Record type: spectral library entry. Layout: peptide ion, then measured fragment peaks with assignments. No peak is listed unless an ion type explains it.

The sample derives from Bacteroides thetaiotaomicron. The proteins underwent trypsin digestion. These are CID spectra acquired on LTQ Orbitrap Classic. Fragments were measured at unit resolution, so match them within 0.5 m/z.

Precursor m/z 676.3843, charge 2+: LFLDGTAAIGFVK
233.16	16	a2
261.14	35	b2
374.16	10	b3
393.36	22	y3
450.33	67	y4
489.23	22	b4
537.39	13	y11-H2O++
563.33	30	y5
619.94	11	y12++
629.31	16	b6-H2O
634.51	34	y6
647.33	15	b6
667.42	91	p-H2O++
700.33	13	b7-H2O
705.54	35	y7
718.43	13	b7
771.34	16	b8-H2O
789.37	17	b8
806.49	17	y8
863.53	60	y9
884.62	18	b9-H2O
902.42	31	b9
941.54	9	b10-H2O
959.42	20	b10
960.50	13	b10 isotope
978.52	88	y10
1073.58	17	y11-H2O
1091.57	100	y11
1106.55	11	b11
1205.51	19	b12
Reliability: 99%

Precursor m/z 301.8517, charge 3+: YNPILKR
136.03	20	Imm-Y
261.19	6	b2-NH3
278.12	15	b2
313.85	100	y5++
362.22	9	y6-NH3++ or y6-H2O++
370.93	64	y6++
416.26	6	y3
Reliability: 98%

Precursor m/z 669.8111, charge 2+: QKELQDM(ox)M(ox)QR
597.40	5	y4
661.24	100	p-H2O++
724.40	1	b6-H2O
725.39	2	b6-NH3
742.42	1	b6
Reliability: 99%